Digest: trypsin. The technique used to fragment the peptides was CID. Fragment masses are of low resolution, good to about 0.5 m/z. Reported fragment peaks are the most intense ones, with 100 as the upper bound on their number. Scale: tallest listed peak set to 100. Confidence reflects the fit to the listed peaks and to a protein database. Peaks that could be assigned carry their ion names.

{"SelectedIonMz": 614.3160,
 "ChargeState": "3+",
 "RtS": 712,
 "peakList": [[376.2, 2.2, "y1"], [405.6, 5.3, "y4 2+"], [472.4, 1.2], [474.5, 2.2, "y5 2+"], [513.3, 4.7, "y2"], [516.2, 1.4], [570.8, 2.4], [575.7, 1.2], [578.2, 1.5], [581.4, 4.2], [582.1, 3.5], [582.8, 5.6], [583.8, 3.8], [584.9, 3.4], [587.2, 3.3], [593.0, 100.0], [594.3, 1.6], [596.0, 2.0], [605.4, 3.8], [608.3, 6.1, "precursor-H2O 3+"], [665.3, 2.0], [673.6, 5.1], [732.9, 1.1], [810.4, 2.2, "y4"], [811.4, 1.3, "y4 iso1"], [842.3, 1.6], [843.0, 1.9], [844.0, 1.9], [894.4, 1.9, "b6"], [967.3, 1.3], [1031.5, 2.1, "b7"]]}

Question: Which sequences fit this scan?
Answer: (+229.16)-LEGM(+15.99)AFHHC(+57.02)HK(+229.16) - 99%